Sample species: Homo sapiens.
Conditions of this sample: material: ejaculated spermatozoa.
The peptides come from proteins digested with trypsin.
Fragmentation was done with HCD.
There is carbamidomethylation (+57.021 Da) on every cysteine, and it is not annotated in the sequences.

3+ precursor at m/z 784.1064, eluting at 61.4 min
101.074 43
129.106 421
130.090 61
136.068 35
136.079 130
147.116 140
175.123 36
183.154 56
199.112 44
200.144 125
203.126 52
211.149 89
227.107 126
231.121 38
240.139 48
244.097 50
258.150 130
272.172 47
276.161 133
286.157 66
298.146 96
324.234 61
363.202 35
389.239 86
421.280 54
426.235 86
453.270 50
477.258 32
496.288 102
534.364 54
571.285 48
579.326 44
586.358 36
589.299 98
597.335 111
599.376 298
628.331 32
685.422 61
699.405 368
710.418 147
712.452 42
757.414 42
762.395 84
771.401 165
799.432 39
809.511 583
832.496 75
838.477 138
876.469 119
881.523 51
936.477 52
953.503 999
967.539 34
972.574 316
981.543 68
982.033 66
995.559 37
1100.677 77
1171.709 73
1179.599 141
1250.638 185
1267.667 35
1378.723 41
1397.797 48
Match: REPITLQDPEAKYPLPLIEK
Est. probability: 99%
Modified residues: none
Chemical formula: C108H176N26O32
Precursor error: +1.3 ppm
Cleavages seen: 11 of 19
Protein match: NADH-cytochrome b5 reductase 2 (CYB5R2, Q6BCY4)
Protein positions: 6-25
Protein's organism: Homo sapiens
Observed mass: 2349.297 Da
Peak labels: 363.20 = int(AKY) | 389.24 = y3 | 421.28 = int(PLPL) | 426.24 = int(PEAK) | 453.27 = int(PLIE) | 477.26 = b8(2+) | 496.29 = b4 | 534.36 = int(PLPLI) | 579.33 = b5-H2O | 586.36 = y10(2+) | 589.30 = int(PEAKY) | 597.34 = b5 | 599.38 = y5 | 699.41 = y12(2+) | 710.42 = b6 | 762.40 = b13-H2O(2+) | 771.40 = b13(2+) | 809.51 = y7 | 838.48 = b7 | 876.47 = b15(2+) | 936.48 = b8-NH3 | 953.50 = b8 | 972.57 = y8 | 981.54 = b17(2+) | 1100.68 = y9 | 1171.71 = y10 | 1179.60 = b10 | 1250.64 = b11 | 1378.72 = b12 | 1397.80 = y12